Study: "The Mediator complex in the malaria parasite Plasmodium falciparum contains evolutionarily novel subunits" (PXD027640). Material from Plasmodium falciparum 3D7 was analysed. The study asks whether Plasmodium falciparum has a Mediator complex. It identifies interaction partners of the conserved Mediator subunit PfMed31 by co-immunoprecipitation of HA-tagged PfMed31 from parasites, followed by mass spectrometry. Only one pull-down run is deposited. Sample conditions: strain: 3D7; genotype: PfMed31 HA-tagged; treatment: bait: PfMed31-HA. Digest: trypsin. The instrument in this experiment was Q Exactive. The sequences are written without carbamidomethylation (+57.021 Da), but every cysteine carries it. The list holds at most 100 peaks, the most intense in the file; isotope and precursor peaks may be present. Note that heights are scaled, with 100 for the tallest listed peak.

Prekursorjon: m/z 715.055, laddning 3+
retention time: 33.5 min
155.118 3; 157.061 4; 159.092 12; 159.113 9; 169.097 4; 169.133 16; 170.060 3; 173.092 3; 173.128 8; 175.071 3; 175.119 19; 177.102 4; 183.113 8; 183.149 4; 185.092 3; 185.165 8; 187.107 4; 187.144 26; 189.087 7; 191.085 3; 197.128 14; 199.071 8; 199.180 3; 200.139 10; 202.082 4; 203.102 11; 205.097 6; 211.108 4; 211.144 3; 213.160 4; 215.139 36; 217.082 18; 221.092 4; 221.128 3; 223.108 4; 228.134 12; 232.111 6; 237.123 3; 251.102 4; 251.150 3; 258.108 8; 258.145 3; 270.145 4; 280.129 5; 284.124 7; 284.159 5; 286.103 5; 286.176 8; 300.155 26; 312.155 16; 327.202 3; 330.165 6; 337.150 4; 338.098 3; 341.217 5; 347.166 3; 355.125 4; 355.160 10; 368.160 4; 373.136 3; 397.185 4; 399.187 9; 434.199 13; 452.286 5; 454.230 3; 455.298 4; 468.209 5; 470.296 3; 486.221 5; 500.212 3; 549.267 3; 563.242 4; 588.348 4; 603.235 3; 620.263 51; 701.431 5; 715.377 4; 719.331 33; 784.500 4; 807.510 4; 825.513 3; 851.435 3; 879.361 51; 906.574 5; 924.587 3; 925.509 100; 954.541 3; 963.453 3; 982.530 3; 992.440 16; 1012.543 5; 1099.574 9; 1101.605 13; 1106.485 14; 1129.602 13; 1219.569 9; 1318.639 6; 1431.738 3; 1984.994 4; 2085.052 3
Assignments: 175.119 is y1 | 347.166 is y3 | 434.199 is y4 | 563.242 is y5 | 620.263 is y6 | 719.331 is y7 | 879.361 is y8 | 992.440 is y9 | 1106.485 is y10 | 1219.569 is y11 | 1318.639 is y12 | 470.296 is b4 | 825.513 is b7 | 924.587 is b8 | 603.235 is y6-NH3 | 452.286 is b4-H2O | 284.159 is b5-NH3²⁺ | 807.510 is b7-H2O | 906.574 is b8-H2O | 215.139 is a2 | 327.202 is internal VLN | 341.217 is internal LNI | 455.298 is internal IKVN
Top hit: EIKVNKLVLNICVGESGDR (firm)
Mods: only the fixed ones
Chemical formula: C91H159N27O30S
Intensity explained: 34%
Organism: Plasmodium falciparum
Neutral mass: 2142.143 Da
Order not fixed by the main ion series: E1-V4, N5-L7, G17-D18